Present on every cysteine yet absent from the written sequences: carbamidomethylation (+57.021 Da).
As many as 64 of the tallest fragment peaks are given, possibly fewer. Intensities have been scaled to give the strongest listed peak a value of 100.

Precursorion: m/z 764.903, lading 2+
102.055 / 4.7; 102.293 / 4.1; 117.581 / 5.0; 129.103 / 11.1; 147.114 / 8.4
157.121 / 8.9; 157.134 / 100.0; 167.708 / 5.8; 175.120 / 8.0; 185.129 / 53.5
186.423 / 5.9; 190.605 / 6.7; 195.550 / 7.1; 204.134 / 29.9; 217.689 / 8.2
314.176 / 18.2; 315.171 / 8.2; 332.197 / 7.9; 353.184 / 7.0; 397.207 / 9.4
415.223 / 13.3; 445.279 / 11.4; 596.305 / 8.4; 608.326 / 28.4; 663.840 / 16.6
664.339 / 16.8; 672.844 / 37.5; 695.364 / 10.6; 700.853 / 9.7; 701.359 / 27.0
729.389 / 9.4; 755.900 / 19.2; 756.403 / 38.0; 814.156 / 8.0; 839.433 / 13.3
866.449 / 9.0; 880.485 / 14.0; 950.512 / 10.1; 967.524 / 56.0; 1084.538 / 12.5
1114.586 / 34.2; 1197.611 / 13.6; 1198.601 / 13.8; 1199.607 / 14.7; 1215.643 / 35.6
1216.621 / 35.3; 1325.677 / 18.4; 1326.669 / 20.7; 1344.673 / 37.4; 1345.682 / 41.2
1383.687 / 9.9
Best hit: AIETFSGKVELQGK, carrying a sodium ion in place of a proton (+21.982 Da) at an undetermined site
ID confidence: fairly high
Alternatives: none
Protein: Insulin-like growth factor 2 mRNA-binding protein 1 (IGF2BP1, Q9NZI8)
Labelled peaks: 102.055: immonium E | 129.103: y1-H2O | 147.114: y1 | 157.134: a2 | 185.129: b2 | 204.134: y2 | 314.176: b3 | 315.171: y3-NH3 | 332.197: y3 | 397.207: b4-H2O | 415.223: b4 | 445.279: y4 | 596.305: y5 | 608.326: y11++ | 663.840: y12-H2O++ | 664.339: y12-NH3++ | 672.844: y12++ | 695.364: y6 | 729.389: y13++ | 755.900: precursor-H2O++ | 756.403: precursor-NH3++ | 880.485: y8 | 950.512: y9-NH3 | 967.524: y9 | 1084.538: b10 | 1114.586: y10 | 1197.611: b11 | 1198.601: y11-NH3 | 1199.607: y11-NH3 isotope | 1215.643: y11 | 1325.677: b12 | 1326.669: y12-H2O | 1344.673: y12 | 1345.682: y12 isotope

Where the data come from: Sample origin: Homo sapiens. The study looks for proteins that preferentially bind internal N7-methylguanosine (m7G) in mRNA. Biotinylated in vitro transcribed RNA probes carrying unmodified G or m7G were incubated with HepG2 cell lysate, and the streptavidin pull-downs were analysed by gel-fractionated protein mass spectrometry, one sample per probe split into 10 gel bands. Sample conditions: strain: HepG2; material: cell lysate; extract: biotinylated RNA probe streptavidin pull-down; fraction: gel band 04. The sample was digested using trypsin. Instrument = Orbitrap Fusion Lumos.